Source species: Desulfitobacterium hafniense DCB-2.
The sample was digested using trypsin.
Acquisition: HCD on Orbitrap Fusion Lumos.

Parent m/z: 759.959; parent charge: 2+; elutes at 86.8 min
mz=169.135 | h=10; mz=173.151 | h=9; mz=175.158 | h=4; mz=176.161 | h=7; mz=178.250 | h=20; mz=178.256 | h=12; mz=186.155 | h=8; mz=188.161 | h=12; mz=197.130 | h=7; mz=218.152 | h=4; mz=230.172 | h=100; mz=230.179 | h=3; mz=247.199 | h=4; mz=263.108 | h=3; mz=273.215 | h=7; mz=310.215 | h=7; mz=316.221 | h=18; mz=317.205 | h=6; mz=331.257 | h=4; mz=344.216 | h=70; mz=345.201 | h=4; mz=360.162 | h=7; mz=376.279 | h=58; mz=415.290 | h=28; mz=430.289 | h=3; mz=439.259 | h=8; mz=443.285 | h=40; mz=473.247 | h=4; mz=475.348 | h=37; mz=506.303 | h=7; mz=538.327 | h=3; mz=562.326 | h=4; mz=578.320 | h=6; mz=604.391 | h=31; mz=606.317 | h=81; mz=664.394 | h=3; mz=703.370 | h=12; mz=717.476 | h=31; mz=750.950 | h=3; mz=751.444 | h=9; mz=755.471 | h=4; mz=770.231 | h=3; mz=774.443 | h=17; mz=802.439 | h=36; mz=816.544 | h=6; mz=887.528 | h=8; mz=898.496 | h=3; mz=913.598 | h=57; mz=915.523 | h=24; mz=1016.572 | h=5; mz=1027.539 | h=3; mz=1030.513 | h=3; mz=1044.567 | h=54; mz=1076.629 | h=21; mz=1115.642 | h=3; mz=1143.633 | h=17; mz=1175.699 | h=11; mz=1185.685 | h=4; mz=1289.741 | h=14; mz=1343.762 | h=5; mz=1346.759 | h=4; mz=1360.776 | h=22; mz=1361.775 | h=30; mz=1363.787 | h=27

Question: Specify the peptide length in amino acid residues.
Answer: Length: 9 residues.

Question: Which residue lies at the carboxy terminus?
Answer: K, that is, lysine.

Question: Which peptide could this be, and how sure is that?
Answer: [+229.1629]-NVM[+31.9898]PVLEVK[+229.1629] (confidence 90%)

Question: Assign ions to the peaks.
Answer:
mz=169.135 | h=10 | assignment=int PV-28; mz=173.151 | h=9 | assignment=unknown; mz=175.158 | h=4 | assignment=unknown; mz=176.161 | h=7 | assignment=unknown; mz=178.250 | h=20 | assignment=unknown; mz=178.256 | h=12 | assignment=unknown; mz=186.155 | h=8 | assignment=unknown; mz=188.161 | h=12 | assignment=unknown; mz=197.130 | h=7 | assignment=int PV; mz=218.152 | h=4 | assignment=unknown; mz=230.172 | h=100 | assignment=cleaved tag; mz=230.179 | h=3 | assignment=unknown; mz=247.199 | h=4 | assignment=unknown; mz=263.108 | h=3 | assignment=int VM[+31.9898]; mz=273.215 | h=7 | assignment=unknown; mz=310.215 | h=7 | assignment=int PVL; mz=316.221 | h=18 | assignment=a1; mz=317.205 | h=6 | assignment=unknown; mz=331.257 | h=4 | assignment=unknown; mz=344.216 | h=70 | assignment=b1; mz=345.201 | h=4 | assignment=unknown; mz=360.162 | h=7 | assignment=int VM[+31.9898]P; mz=376.279 | h=58 | assignment=y1; mz=415.290 | h=28 | assignment=a2; mz=430.289 | h=3 | assignment=unknown; mz=439.259 | h=8 | assignment=int PVLE; mz=443.285 | h=40 | assignment=b2; mz=473.247 | h=4 | assignment=int M[+31.9898]PVL; mz=475.348 | h=37 | assignment=y2; mz=506.303 | h=7 | assignment=unknown; mz=538.327 | h=3 | assignment=int PVLEV; mz=562.326 | h=4 | assignment=unknown; mz=578.320 | h=6 | assignment=a3; mz=604.391 | h=31 | assignment=y3; mz=606.317 | h=81 | assignment=b3; mz=664.394 | h=3 | assignment=unknown; mz=703.370 | h=12 | assignment=b4; mz=717.476 | h=31 | assignment=y4; mz=750.950 | h=3 | assignment=precursor-18^2+; mz=751.444 | h=9 | assignment=precursor-17^2+; mz=755.471 | h=4 | assignment=unknown; mz=770.231 | h=3 | assignment=unknown; mz=774.443 | h=17 | assignment=a5; mz=802.439 | h=36 | assignment=b5; mz=816.544 | h=6 | assignment=y5; mz=887.528 | h=8 | assignment=a6; mz=898.496 | h=3 | assignment=b6-17; mz=913.598 | h=57 | assignment=y6; mz=915.523 | h=24 | assignment=b6; mz=1016.572 | h=5 | assignment=a7; mz=1027.539 | h=3 | assignment=b7-17; mz=1030.513 | h=3 | assignment=unknown; mz=1044.567 | h=54 | assignment=b7; mz=1076.629 | h=21 | assignment=y7; mz=1115.642 | h=3 | assignment=a8; mz=1143.633 | h=17 | assignment=b8; mz=1175.699 | h=11 | assignment=y8; mz=1185.685 | h=4 | assignment=unknown; mz=1289.741 | h=14 | assignment=unknown; mz=1343.762 | h=5 | assignment=unknown; mz=1346.759 | h=4 | assignment=unknown; mz=1360.776 | h=22 | assignment=unknown; mz=1361.775 | h=30 | assignment=unknown; mz=1363.787 | h=27 | assignment=unknown

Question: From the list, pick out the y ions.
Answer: y1, y2, y3, y4, y5, y6, y7 and y8.

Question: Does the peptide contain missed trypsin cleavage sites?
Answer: None.

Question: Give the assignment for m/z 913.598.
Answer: The annotation at m/z 913.598 is y6, which stands for the last 6 residues (PVLEVK), charge 1+.